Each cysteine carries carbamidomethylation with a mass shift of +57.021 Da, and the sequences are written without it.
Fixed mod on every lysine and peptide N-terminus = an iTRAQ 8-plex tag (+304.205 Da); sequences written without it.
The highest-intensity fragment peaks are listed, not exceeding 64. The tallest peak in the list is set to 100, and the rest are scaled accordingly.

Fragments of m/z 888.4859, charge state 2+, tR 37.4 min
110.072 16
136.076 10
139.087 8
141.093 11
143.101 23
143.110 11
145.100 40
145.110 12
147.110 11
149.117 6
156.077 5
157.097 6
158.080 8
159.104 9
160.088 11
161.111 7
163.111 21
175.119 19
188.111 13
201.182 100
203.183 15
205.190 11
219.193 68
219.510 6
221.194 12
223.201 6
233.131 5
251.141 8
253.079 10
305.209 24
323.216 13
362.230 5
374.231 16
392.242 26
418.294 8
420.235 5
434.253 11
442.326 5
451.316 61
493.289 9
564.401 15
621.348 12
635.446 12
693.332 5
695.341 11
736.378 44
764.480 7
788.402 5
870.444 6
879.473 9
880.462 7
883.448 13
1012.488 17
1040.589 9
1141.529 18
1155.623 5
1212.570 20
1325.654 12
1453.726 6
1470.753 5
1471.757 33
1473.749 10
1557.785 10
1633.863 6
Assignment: STQDFEEALK [99%]
Mass error: +0.6 ppm
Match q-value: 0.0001
From protein: Tumor protein D54 (C7M84_004607, A0A423TJZ6)
Location: 551-560
Order not shown by the fragments: none
Labelled peaks:
mz,ion
451.316,y1
736.378,b4
392.242,b1
1212.570,b8
1141.529,b7
1012.488,b6
564.401,y2
883.448,b5
1325.654,b9
621.348,b3
635.446,y3
493.289,b2
1040.589,y6
879.473,precursor-H2O++
764.480,y4
1155.623,y7

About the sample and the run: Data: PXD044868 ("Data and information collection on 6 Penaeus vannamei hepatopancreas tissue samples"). Sample species: Penaeus vannamei. Sample details: material: hepatopancreas; treatment: white spot syndrome virus infection; time: 12 h post infection. The digest was prepared with trypsin. MS instrument: Q Exactive HF.